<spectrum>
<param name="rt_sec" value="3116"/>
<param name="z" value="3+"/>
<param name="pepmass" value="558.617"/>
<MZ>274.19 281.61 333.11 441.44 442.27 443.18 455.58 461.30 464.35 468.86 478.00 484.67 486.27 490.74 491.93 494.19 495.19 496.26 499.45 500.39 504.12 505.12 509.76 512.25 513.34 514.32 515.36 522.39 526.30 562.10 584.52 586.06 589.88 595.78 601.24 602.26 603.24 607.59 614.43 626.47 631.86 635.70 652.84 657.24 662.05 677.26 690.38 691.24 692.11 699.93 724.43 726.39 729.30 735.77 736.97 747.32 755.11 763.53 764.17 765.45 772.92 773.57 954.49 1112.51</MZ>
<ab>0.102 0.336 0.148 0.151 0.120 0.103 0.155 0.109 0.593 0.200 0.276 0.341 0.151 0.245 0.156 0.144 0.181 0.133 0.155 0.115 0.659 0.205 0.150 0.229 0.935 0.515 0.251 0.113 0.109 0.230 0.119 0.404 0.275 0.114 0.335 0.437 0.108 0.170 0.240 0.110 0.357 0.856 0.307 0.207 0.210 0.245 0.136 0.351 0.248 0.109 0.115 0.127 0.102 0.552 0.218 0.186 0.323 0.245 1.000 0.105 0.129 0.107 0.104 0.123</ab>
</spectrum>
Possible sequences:
* FGSIVKDYSDTKGKE | 99%
PTMs: none; Bonds covered: 8 of 14; Protein: 2-isopropylmalate synthase (leu3, O59736); Position in protein: 428-442; Taxon: Schizosaccharomyces pombe; Precursor neutral mass: 1672.829 Da; Stretches of unproven order: F1-G2, S3-I4, K6-D7, Y8-S9, T11-K12, K14-E15
Peak labels: 635.70: y11^2 | 504.12: b5 | 464.35: y8^2 | 735.77: y13^2 | 586.06: y10^2 | 281.61: y5^2 | 677.26: y6 | 562.10: y5 | 505.12: b5 isotope | 747.32: b7 | 499.45: b9^2 | 509.76: y14^3 or b14^3 | 333.11: y3 | 1112.51: b10 | 699.93: b13^2

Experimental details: The origin of the sample is Schizosaccharomyces pombe OY26. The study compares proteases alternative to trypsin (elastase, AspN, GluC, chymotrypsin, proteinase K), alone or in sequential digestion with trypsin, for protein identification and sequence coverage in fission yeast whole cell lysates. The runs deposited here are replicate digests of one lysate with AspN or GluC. The sample: strain: oy26; material: whole cell lysate; extract: in-gel digest with GluC. Proteins were proteolysed with Glu-C. Data were collected with CID fragmentation on LTQ Orbitrap Elite. Low-resolution MS/MS; allow 0.5 m/z on fragment masses.